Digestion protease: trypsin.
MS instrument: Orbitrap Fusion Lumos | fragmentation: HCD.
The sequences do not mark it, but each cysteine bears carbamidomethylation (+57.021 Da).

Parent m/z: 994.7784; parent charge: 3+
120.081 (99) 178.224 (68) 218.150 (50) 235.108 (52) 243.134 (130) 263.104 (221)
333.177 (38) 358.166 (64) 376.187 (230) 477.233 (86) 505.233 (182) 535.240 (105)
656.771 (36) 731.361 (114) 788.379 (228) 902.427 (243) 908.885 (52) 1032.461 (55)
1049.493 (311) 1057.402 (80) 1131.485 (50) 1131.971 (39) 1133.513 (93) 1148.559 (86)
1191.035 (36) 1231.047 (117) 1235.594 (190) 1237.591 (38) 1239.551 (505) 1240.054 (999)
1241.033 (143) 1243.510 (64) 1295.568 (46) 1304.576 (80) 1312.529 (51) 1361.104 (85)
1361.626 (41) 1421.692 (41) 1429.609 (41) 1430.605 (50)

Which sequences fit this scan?
* FDLEPDSYCRYDSVSVFNGPVSDDAK [confident]

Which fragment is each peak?
y22^2 isotope (1240.054), y22^2 (1239.551), y10 (1049.493), y9 (902.427), b3 (376.187), y8 (788.379), b2 (263.104), y12 (1235.594), b4 (505.233), int LE (243.134), y22-17^2 (1231.047), y7 (731.361), y5 (535.240), Imm-F (120.081), y20^2 (1133.513), y11 (1148.559), a4 (477.233), y10-17 (1032.461), b15-18^2 (908.885), a2 (235.108), y2 (218.150), y23-17^2 (1295.568), y14 (1421.692), y3 (333.177), y21^2 (1191.035)

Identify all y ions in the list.
y2, y3, y5, y7, y8, y9, y10, y11, y12, y14, y20, y21 and y22.

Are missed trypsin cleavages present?
Yes: after R10 (1 in all).